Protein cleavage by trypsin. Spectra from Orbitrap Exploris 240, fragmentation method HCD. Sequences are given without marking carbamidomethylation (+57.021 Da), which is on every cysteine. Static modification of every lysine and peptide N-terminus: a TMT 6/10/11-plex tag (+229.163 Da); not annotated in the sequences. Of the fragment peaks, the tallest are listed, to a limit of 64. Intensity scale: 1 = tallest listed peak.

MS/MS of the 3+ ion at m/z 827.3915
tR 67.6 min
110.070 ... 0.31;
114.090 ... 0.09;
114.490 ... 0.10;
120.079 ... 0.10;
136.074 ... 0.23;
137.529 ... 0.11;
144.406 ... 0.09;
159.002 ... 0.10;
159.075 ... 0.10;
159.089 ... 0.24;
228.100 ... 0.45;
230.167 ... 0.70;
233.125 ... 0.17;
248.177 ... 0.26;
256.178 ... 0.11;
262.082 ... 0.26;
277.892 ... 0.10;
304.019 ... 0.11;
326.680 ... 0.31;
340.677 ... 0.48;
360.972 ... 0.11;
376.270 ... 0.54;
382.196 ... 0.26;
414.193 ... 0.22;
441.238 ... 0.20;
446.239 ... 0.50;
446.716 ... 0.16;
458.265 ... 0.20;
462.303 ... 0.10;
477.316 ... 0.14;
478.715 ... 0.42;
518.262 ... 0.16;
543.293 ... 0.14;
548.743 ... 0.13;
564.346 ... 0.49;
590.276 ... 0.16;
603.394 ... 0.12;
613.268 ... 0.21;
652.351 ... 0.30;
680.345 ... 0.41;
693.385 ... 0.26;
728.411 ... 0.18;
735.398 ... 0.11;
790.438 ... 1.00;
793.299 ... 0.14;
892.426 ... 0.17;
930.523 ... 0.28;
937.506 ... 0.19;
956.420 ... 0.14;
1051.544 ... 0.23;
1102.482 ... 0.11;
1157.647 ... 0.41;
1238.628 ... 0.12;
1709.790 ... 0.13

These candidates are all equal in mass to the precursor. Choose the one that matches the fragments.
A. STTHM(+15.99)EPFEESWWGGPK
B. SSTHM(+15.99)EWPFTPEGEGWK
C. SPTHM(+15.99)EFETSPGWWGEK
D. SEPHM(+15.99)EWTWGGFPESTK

The answer is D. b and y ions matched to peaks: 1 for A, 1 for B, 3 for C and 14 for D.

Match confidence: almost certain, 99%
Ion assignments:
790.438 → y5
230.167 → intact tag
376.270 → y1
446.239 → b2
564.346 → y3
340.677 → b4++
478.715 → b6++
680.345 → b4
110.070 → immonium H
652.351 → a4
693.385 → y4
159.089 → immonium W
1051.544 → y8
414.193 → b5++
613.268 → b8-H2O++
937.506 → y6
892.426 → b6-CH4SO
543.293 → b3
477.316 → y2
956.420 → b6
120.079 → immonium F